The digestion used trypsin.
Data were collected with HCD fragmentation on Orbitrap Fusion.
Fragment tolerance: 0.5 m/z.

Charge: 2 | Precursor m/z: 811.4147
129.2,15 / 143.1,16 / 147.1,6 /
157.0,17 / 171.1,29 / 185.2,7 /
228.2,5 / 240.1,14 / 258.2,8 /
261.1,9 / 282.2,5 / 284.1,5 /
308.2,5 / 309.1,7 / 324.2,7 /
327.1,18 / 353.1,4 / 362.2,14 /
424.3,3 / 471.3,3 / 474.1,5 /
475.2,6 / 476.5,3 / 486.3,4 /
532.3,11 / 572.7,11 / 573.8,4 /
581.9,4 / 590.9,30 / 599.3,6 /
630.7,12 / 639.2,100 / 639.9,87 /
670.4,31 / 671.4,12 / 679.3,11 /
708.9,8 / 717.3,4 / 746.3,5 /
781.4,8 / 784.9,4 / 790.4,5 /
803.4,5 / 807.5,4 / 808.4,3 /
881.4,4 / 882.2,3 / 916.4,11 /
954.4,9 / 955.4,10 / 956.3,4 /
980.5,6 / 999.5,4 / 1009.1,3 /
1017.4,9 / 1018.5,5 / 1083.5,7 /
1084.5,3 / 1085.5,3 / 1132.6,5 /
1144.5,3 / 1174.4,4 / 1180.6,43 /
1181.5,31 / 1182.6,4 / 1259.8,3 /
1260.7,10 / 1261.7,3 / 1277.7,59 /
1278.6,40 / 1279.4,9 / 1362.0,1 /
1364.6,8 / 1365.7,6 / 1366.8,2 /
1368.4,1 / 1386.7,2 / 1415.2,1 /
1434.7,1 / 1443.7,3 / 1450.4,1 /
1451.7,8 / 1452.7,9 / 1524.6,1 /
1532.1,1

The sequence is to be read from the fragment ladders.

The uncharged mass of the precursor at m/z 811.4147 (2+) is 1620.815 Da.

y series (read from the C-terminus; start 19.018, water plus a proton):
y1 147.1: +128.1 = K/Q
y2 261.1: +114.0 = N
y3 362.2: +101.1 = T
y4 475.2: +113.0 = L/I
y5 532.3: +57.1 = G
y6 679.3: +147.0 = F
y7 807.5: +128.2 = K/Q
y8 954.4: +146.9 = F
y9 1083.5: +129.1 = E
y10 1180.6: +97.1 = P
y11 1277.7: +97.1 = P
y12 1364.6: +86.9 = S
y13 1451.7: +87.1 = S
From: last y ion; to: whole peptide (MH+); difference: 170.1 = a gap that may be A + V, or G + L/I (this step gives no order)

b ladder, starting at 1.007 for a proton, read from the N-terminus:
b2 171.1: +170.1 = a gap that may be A + V, or G + L/I (this step gives no order)
b3 258.2: +87.1 = S
b 1260.7: +1002.5 = a stretch that the mass alone does not identify
From the final b ion to the whole peptide (MH+ minus water): 343.1 = a stretch that the mass alone does not identify

Reading, N- to C-terminus: <170.1>SSPPEF(K/Q)FGLTN(K/Q) (unresolved stretches are given as masses). L = Leu or Ile.

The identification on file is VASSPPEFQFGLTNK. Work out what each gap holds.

Gap 170.1 -> VA (170.106)
The peptide's calculated mass is 1620.815 Da.

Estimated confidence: confident
Assignments: y11++ = 639.2 | y11 = 1277.7 | y10 = 1180.6 | y11 13C = 1278.6 | y10 13C = 1181.5 | y10++ = 590.9 | b2 = 171.1 | b4-H2O = 327.1 | a2 = 143.1 | y1-H2O = 129.2 | y3 = 362.2 | b3-H2O = 240.1 | y5 = 532.3 | y6 = 679.3 | b12 = 1260.7 | y8 = 954.4 | y13 13C = 1452.7 | y2 = 261.1 | y13 = 1451.7 | b3 = 258.2 | y12 = 1364.6 | y9 = 1083.5 | y12 13C = 1365.7 | y4 = 475.2 | y1 = 147.1 | y7-NH3 = 790.4 | y7 = 807.5 | b12 13C = 1261.7 | y9 13C = 1084.5 | y11-H2O = 1259.8 | b5-H2O = 424.3 | y13-NH3 = 1434.7